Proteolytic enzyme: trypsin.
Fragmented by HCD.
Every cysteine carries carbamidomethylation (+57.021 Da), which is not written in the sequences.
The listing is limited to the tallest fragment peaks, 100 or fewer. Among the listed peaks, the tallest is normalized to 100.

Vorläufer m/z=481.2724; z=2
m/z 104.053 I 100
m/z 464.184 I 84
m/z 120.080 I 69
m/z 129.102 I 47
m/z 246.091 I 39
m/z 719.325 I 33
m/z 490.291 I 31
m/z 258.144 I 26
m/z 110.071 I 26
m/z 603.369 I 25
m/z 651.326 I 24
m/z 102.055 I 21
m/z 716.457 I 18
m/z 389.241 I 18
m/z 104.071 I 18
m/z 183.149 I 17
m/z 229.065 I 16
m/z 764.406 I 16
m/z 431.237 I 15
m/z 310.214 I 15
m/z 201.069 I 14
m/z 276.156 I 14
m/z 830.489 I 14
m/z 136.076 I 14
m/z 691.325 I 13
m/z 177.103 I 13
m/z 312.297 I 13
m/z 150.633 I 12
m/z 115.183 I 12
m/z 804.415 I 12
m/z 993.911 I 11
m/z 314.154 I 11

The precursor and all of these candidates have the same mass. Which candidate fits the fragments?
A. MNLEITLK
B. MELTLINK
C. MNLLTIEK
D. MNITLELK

MNLLTIEK, candidate C. Matched b and y ion counts: 4 for A, 1 for B, 7 for C and 5 for D.

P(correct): 99%
Peak labels: 276.156 y2, 389.241 y3, 490.291 y4, 603.369 y5, 716.457 y6, 830.489 y7, 246.091 b2, 129.102 y1-H2O, 258.144 y2-H2O, 229.065 b2-NH3, 102.055 E immonium, 104.053 M immonium